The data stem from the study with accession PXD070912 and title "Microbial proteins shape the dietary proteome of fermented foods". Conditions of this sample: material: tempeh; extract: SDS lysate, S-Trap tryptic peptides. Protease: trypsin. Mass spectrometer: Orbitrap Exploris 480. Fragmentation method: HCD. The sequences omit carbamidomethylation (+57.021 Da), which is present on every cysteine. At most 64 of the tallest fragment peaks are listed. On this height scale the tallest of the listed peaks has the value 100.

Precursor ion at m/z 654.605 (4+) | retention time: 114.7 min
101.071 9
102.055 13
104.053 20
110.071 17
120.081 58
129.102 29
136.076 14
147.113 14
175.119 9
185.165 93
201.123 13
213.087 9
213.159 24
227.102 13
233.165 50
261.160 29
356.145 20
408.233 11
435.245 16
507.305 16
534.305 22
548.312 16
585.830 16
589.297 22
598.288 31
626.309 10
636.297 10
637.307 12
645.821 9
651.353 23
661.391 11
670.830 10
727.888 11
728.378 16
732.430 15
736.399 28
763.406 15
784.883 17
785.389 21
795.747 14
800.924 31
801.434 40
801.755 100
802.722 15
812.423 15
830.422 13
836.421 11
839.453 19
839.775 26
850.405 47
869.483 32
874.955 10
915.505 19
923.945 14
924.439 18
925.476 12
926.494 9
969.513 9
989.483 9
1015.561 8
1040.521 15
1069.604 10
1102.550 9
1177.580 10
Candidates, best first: {"VINDRFGIVEGLMTTVHAITATQK isolated at M+1": "40%", "VIN[Deamidated]DRFGIVEGLMTTVHAITATQK": "15%", "VINDR[Deamidated]FGIVEGLMTTVHAITATQK": "10%", "another sequence or form": "35%"}
Ions assigned for the leading candidate:
101.071 9 immonium Q
102.055 13 immonium E
104.053 20 immonium M
110.071 17 immonium H
120.081 58 immonium F
129.102 29 y1-H2O
136.076 14 unknown
147.113 14 y1
175.119 9 unknown
185.165 93 a2
201.123 13 int(TV)
213.087 9 unknown
213.159 24 b2
227.102 13 unknown
233.165 50 unknown
261.160 29 unknown
356.145 20 unknown
408.233 11 unknown
435.245 16 y8²⁺
507.305 16 unknown
534.305 22 unknown
548.312 16 y5
585.830 16 y11²⁺
589.297 22 unknown
598.288 31 unknown
626.309 10 unknown
636.297 10 unknown
637.307 12 unknown
645.821 9 unknown
651.353 23 y12²⁺
661.391 11 y6
670.830 10 unknown
727.888 11 y14-NH3²⁺
728.378 16 b6-NH3
732.430 15 y7
736.399 28 y14²⁺
763.406 15 y21³⁺
784.883 17 unknown
785.389 21 b7-NH3
795.747 14 unknown
800.924 31 y15²⁺
801.434 40 y22³⁺
801.755 100 unknown
802.722 15 unknown
812.423 15 unknown
830.422 13 unknown
836.421 11 unknown
839.453 19 unknown
839.775 26 unknown
850.405 47 unknown
869.483 32 y8
874.955 10 unknown
915.505 19 b8
923.945 14 unknown
924.439 18 unknown
925.476 12 unknown
926.494 9 y18-H2O²⁺
969.513 9 unknown
989.483 9 unknown
1015.561 8 unknown
1040.521 15 unknown
1069.604 10 y10
1102.550 9 unknown
1177.580 10 unknown